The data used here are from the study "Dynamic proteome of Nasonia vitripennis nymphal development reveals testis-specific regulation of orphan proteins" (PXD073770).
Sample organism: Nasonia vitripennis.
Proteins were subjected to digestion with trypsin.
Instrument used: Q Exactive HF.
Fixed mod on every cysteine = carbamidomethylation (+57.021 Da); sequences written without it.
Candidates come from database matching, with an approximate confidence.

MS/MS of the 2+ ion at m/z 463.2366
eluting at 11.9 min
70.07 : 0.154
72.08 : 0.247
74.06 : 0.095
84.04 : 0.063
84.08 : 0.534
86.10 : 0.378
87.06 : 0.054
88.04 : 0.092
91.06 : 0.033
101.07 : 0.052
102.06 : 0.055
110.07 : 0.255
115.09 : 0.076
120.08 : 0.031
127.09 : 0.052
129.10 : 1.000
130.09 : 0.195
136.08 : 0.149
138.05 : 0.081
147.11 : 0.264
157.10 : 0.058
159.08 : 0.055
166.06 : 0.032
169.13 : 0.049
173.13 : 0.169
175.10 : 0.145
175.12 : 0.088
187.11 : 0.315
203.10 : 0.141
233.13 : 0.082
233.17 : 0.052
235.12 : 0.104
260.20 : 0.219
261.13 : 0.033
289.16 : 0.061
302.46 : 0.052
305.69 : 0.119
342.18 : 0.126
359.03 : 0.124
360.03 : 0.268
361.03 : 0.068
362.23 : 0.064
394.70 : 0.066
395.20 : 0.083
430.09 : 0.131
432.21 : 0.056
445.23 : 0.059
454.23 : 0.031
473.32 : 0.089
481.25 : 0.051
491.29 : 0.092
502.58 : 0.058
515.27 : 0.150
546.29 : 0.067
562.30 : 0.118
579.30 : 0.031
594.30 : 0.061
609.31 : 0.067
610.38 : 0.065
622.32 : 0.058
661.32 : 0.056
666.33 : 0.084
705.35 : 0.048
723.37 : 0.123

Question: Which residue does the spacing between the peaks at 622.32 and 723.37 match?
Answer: Spacing 101.05 -> threonine (T), residue mass 101.05.

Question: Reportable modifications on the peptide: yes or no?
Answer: No modifications to list.

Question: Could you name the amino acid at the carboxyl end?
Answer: The residue is lysine (K).

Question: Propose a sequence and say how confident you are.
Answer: TTTMTTAAK
Confidence: 99%
Also possible: none

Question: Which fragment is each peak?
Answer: 129.10 y1-H2O | 84.08 immonium K-NH3 | 187.11 y4-NH3^2 | 147.11 y1 | 130.09 y1-NH3 | 203.10 b2 | 723.37 y7 | 74.06 a1 | 622.32 y6 | 454.23 precursor-H2O^2

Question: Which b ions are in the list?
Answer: b2.

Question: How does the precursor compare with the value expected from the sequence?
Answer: The deviation from the calculated m/z of 463.2366 is 0.0 ppm.

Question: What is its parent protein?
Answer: Tropomodulin (A0A7M7T6F5), residues 71 to 79; it is shared, with other genes numbering 9.